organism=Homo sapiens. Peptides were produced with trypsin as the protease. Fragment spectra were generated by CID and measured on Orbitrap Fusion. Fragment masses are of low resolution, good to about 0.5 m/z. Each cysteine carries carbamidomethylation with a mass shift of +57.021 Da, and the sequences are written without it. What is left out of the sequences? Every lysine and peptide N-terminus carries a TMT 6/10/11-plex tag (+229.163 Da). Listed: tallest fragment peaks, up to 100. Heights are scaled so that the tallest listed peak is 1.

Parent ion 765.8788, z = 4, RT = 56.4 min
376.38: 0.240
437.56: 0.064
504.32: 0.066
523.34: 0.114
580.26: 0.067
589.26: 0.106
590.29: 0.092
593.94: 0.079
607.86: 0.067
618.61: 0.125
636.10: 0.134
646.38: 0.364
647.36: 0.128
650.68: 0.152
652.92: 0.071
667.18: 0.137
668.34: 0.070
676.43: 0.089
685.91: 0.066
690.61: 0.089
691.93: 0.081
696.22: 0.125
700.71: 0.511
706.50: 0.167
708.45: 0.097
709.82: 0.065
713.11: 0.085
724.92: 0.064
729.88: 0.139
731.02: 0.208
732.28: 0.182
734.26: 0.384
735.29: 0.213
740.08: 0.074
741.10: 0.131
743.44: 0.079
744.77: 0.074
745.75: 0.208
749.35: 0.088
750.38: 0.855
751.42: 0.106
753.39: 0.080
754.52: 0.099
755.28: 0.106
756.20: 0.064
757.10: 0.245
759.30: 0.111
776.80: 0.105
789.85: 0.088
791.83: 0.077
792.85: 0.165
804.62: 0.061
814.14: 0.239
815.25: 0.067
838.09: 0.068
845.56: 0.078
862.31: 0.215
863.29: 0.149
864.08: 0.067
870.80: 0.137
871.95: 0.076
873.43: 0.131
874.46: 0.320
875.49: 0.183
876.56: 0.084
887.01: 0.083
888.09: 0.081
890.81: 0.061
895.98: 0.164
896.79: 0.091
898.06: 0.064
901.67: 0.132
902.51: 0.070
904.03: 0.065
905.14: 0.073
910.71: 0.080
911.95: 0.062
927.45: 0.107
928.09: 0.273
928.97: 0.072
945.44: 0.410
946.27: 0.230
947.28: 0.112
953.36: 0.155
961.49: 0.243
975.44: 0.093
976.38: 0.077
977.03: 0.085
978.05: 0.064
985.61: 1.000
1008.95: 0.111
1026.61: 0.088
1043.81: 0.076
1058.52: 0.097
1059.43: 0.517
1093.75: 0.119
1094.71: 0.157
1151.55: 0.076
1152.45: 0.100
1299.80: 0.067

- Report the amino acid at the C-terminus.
  R, that is, arginine.

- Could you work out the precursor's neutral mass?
  Subtract 1.00728 from the m/z and multiply the result by 4: 3059.486 Da.

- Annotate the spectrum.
  734.26 is y5, 862.31 is y6 +Q, 975.44 is y7 +I, 740.08 is y11(2+), 1058.52 is y16(2+), 729.88 is y17(3+) +A, 1151.55 is y18(2+) +D, 589.26 is b3 +VME, 646.38 is b4 +G, 759.30 is b5 +L, 874.46 is b6 +D, 945.44 is b7 +A, 791.83 is b12(2+), 927.45 is y14(2+) or b7-H2O, 647.36 is b4+i, 735.29 is y5+i, 863.29 is y6+i, 875.49 is b6+i, 946.27 is b7+i

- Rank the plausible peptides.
  VMEGLDAFDDLM(+15.99)QHTHIQPWYLR - 0.99

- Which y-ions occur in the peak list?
  y5, y6, y7, y11, y16, y17 and y18.

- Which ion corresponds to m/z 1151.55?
  For m/z 1151.55, the assignment is y18(2+): the last 18 residues (DAFDDLMQHTHIQPWYLR), charge 2+.

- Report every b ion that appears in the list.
  b3, b4, b5, b6, b7 and b12.